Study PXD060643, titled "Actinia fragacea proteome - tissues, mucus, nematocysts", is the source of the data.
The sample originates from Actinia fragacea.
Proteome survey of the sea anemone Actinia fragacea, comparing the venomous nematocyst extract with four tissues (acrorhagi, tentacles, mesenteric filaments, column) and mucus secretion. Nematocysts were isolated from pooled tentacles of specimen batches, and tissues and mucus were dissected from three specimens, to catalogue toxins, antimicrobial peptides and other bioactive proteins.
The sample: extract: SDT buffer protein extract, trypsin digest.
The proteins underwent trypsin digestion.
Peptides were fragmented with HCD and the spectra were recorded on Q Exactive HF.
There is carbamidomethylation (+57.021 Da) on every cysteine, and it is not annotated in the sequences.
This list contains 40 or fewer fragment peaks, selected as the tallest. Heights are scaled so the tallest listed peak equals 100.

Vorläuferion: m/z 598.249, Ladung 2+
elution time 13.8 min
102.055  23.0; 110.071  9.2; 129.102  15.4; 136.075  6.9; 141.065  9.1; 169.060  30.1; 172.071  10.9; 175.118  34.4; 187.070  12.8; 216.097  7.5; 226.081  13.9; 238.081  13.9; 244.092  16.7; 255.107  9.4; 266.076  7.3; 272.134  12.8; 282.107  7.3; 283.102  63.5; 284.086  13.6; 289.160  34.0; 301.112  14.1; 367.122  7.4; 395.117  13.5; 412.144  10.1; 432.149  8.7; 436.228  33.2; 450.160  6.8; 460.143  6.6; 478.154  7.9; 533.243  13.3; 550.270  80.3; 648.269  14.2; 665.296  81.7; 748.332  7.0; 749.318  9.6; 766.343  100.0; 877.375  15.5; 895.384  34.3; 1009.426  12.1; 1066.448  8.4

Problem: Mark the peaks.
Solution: 766.343 = y(6) | 665.296 = y(5) | 550.270 = y(4) | 283.102 = b(3)-H2O | 175.118 = y(1) | 895.384 = y(7) | 289.160 = y(2) | 436.228 = y(3) | 169.060 = b(2)-H2O | 102.055 = a(1) | 244.092 = internal NE | 877.375 = y(7)-H2O | 648.269 = y(5)-NH3 | 301.112 = b(3) | 226.081 = internal NE-H2O | 284.086 = b(3)-NH3 | 533.243 = y(4)-NH3 | 187.070 = b(2) | 272.134 = y(2)-NH3 | 1009.426 = y(8) | 172.071 = internal GN | 412.144 = b(4)-H2O | 749.318 = y(6)-NH3 | 1066.448 = y(9) | 216.097 = internal NE-CO | 748.332 = y(6)-H2O

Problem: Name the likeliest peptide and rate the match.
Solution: EGNETDNFNR - 0.99

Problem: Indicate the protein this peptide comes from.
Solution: Gelsolin-like protein 1 (LOC116300251, A0A6P8IEX9, Actinia tenebrosa), residues 357 to 366.

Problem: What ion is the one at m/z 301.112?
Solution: m/z 301.112 is b(3): the first 3 residues (EGN), charge 1+.

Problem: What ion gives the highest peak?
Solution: The peak at m/z 766.343 is y(6): the last 6 residues (TDNFNR), charge 1+.

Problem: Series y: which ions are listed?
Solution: y1, y2, y3, y4, y5, y6, y7, y8 and y9.